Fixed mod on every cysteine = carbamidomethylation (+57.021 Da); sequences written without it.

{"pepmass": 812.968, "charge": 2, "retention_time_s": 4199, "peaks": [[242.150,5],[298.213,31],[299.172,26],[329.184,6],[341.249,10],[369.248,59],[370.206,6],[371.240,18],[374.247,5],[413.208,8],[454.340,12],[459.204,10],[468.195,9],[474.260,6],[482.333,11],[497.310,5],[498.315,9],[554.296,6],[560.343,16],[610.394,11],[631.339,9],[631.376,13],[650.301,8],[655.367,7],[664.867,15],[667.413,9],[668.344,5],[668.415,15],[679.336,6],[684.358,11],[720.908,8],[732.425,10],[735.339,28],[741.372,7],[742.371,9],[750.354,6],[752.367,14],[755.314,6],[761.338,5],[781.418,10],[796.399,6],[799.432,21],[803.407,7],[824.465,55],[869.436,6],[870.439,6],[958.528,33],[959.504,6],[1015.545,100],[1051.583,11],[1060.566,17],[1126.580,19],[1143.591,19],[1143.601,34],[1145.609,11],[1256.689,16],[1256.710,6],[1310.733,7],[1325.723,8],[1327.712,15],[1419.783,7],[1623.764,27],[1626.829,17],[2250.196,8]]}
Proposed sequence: ALIAIQGPETASVVQK, probability 0.99
Modifications: none; Elemental formula: C72H125N19O23; Share of listed intensity explained: 48%; Cleavages seen: 10 of 15; Protein: Probable aminomethyltransferase, mitochondrial (gcv1, O14110); Position in protein: 165-180
Fragment matches: y3 +VQK (374.25), y5 +SV (560.34), y6 +A (631.38), y7 +T (732.43), y9 +PE (958.53), y10 +G (1015.55), y11 +Q (1143.60), y12 +I (1256.69), y13 +A (1327.71), y14^2 +I (720.91), b3 +ALI (298.21), b4 +A (369.25), b5 +I (482.33), b6 +Q (610.39), b7 +G (667.41), y11-NH3 (1126.58), y13-H2O^2 (655.37), a5 (454.34), internal-IQ (242.15), internal-IQG (299.17), internal-AIQG (370.21)

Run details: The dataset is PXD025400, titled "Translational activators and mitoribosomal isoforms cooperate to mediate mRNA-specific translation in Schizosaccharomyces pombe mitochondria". The sample under study is from Schizosaccharomyces pombe 927. Conditions of this sample: material: mitochondria; extract: anti-cMyc immunoprecipitate. enzyme=trypsin. The instrument was timsTOF Pro.